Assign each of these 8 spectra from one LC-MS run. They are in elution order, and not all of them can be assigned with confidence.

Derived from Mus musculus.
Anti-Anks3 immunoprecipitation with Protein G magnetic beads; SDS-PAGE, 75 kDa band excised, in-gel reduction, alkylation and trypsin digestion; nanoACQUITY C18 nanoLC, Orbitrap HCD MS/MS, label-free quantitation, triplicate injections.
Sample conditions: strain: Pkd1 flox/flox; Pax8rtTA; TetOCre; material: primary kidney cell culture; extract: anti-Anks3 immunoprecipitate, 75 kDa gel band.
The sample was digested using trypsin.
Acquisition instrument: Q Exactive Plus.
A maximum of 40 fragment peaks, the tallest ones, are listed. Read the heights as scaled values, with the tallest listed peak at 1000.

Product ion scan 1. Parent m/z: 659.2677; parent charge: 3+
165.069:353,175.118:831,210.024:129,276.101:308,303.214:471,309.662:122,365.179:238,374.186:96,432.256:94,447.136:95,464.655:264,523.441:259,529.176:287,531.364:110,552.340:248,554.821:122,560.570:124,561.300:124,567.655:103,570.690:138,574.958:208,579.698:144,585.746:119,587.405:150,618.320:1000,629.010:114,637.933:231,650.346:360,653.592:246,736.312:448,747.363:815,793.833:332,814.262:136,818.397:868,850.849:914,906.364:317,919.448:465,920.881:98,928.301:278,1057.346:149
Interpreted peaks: 175.118 is y1, 303.214 is y2, 432.256 is y3, 561.300 is y4, 618.320 is y5, 309.662 is y5^2, 747.363 is y6, 374.186 is y6^2, 818.397 is y7, 919.448 is y8, 736.312 is y13^2, 793.833 is y14^2, 850.849 is y15^2, 276.101 is b2, 814.262 is b7, 928.301 is b8, 1057.346 is b9, 365.179 is y6-H2O^2, 906.364 is y16-NH3^2, 637.933 is prec-CH4SO^3, 653.592 is prec-NH3^3
Peptide matches:
  M(ox)QNDSAENETAEGEEKR with a sodium ion in place of a proton (+21.982 Da) (unlocalised) (high, 90%)
Observed mass: 1974.781 Da

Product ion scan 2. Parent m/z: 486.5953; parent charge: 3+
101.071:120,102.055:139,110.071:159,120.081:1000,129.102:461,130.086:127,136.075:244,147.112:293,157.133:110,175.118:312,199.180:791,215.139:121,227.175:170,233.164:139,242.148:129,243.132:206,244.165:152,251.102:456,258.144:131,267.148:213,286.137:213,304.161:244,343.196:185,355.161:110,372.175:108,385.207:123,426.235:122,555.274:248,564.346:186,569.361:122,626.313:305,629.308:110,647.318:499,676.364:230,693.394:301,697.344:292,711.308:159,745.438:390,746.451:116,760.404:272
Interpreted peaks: 147.112 is y1, 647.318 is y5, 760.404 is y6, 343.196 is b3, 555.274 is b5, 626.313 is b6, 697.344 is b7, 129.102 is y1-H2O, 130.086 is y1-NH3, 258.144 is y2-H2O, 629.308 is y5-H2O, 355.161 is internal-PDAA, 372.175 is internal-LEE, 385.207 is internal-AALE, 102.055 is Imm-E
Peptide matches:
  KVDPDAALEELEK with an M+1 precursor (high, 90%)
Theoretical neutral mass: 1455.7457 Da
Cleavages seen: 6 of 12
Observed mass: 1456.764 Da (M+1 peak)
Stretches of unproven order: K1-D3, P4-D5, E9-E12

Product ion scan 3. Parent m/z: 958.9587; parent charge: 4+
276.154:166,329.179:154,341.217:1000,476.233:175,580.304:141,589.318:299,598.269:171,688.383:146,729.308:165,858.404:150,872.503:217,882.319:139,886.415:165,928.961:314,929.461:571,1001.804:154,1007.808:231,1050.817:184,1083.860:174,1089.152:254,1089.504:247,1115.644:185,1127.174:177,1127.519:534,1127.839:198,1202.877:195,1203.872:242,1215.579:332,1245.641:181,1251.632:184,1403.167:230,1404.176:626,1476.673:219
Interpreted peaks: 276.154 is y2, 476.233 is y4, 589.318 is y5, 688.383 is y6, 872.503 is y8, 928.961 is y16^2, 1215.579 is y21^2, 1007.808 is y27^3, 1050.817 is y28^3, 1127.174 is y30^3, 1202.877 is y32^3, 341.217 is b3, 929.461 is y16^2 isotope
Peptide matches:
  IINLDNESQTTSSSN(deam)NEKPEQEKEEDIAVLAEEK (very low, 30%)
  IINLDNESQTTSSSNN(deam)EKPEQEKEEDIAVLAEEK (very low, 25%)
  IINLDN(deam)ESQTTSSSNNEKPEQEKEEDIAVLAEEK (very low, 15%)
  IINLDNESQTTSSSNNEKPEQ(deam)EKEEDIAVLAEEK (very low, 10%)
The site of the modification is ambiguous.
Observed mass: 3831.806 Da

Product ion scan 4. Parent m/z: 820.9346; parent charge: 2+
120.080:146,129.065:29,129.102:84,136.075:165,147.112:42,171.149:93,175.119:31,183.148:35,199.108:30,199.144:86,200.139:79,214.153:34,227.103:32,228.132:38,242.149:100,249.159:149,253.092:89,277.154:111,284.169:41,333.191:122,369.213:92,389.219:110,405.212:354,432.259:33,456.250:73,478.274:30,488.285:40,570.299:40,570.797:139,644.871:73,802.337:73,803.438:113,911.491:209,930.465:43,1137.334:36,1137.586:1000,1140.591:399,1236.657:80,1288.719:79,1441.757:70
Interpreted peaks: 175.119 is y1, 911.491 is y8, 456.250 is y8^2, 1137.586 is y10, 1236.657 is y11, 277.154 is b2, 405.212 is b3, 249.159 is a2, 199.108 is internal-PT, 200.139 is internal-QV-CO, 214.153 is internal-LQ-CO, 227.103 is internal-PE, 228.132 is internal-QV, 242.149 is internal-LQ, 136.075 is Imm-Y
Peptide matches:
  YLQVPEPEIQAPTR (moderate, 65%)
Observed mass: 1639.855 Da

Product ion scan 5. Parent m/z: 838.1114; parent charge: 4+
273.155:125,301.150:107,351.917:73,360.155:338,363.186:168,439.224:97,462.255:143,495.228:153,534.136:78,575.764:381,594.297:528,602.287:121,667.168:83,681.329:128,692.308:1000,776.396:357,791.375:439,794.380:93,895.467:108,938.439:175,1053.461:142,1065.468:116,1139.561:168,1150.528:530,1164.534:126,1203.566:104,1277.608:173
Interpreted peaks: 363.186 is y3, 462.255 is y4, 692.308 is y6, 791.375 is y7, 938.439 is y8, 1053.461 is y9, 1150.528 is y10, 575.764 is y10^2, 495.228 is b6, 594.297 is b7, 681.329 is b8, 895.467 is b10, 776.396 is b9-H2O, 439.224 is b10-H2O^2, 360.155 is internal-PDF
Peptide matches:
  ASAGHAVSITQDDGGADDWETDPDFVN(deam)DVSEK (high, 85%)
Theoretical neutral mass: 3348.4178 Da
Cleavages seen: 11 of 31
Observed mass: 3348.416 Da
Stretches of unproven order: A1-A6, I9-T10, Q11-D22, N27-D28, S30-K32

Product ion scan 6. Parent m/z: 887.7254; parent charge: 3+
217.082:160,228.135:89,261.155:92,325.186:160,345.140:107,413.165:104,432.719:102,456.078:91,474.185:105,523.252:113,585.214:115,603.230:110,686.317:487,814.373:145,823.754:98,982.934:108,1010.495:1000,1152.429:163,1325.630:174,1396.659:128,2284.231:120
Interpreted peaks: 261.155 is y2, 523.252 is y4, 686.317 is y5, 814.373 is y6, 1010.495 is y8, 1325.630 is y10, 1396.659 is y11, 217.082 is b2, 345.140 is b3, 474.185 is b4, 603.230 is b5, 1152.429 is b10, 585.214 is b5-H2O, 228.135 is internal-VQ, 325.186 is internal-PVQ
Peptide matches:
  SEQEEYEAEGIAWEPVQYFN(deam)NK (high, 90%)
  SEQEEYEAEGIAWEPVQYFNN(deam)K (very low, 10%)
The site of the modification is ambiguous.
Theoretical neutral mass: 2660.1555 Da
Cleavages seen: 12 of 21
Observed mass: 2660.154 Da
Stretches of unproven order: S1-E2, Y6-G10, W13-E14, P15-V16, F19-N20, N21-K22

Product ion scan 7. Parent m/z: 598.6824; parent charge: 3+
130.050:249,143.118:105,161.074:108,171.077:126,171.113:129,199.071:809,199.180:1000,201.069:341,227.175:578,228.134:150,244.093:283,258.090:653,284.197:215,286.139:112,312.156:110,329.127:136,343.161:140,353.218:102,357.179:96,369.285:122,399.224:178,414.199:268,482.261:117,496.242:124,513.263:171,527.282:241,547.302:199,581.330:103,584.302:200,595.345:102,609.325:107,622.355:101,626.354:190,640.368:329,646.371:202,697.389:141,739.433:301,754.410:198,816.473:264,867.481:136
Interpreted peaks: 547.302 is y4, 646.371 is y5, 816.473 is y7, 227.175 is b2, 199.180 is a2, 244.093 is internal-AN(deam)G, 357.179 is internal-LAN(deam)G
Peptide matches:
  LIILAN(deam)GGPQGLVQIMR (moderate, 65%)
Observed mass: 1793.025 Da

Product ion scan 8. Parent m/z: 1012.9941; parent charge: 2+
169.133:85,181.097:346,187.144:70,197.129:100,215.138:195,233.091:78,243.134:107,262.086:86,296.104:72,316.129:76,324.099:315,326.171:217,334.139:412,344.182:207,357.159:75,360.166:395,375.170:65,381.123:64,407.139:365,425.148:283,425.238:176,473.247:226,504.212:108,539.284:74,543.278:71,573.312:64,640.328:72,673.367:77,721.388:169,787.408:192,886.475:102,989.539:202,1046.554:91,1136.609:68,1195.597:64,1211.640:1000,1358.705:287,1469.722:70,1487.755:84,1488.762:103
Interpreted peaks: 360.166 is y3, 473.247 is y4, 673.367 is y6, 787.408 is y7, 886.475 is y8, 1211.640 is y11, 1358.705 is y12, 1487.755 is y13, 324.099 is b2, 425.148 is b3, 407.139 is b3-H2O, 296.104 is a2, 169.133 is internal-PV-CO, 187.144 is internal-TL-CO, 197.129 is internal-PV, 215.138 is internal-TL, 243.134 is internal-LE, 262.086 is internal-C(cam)T, 326.171 is internal-PVE, 344.182 is internal-TLE, 357.159 is internal-C(cam)TL-H2O, 375.170 is internal-C(cam)TL, 425.238 is internal-PVEV, 504.212 is internal-C(cam)TLE, 539.284 is internal-PVEVN, 640.328 is internal-PVEVNT, 1488.762 is y13 isotope
Peptide matches:
  YC(cam)TLEFPVEVNTVLHGF (very high, 99%)
Theoretical neutral mass: 2023.9713 Da
Cleavages seen: 10 of 16
Observed mass: 2023.974 Da
Stretches of unproven order: Y1-C2, P7-E9, T12-V13, H15-F17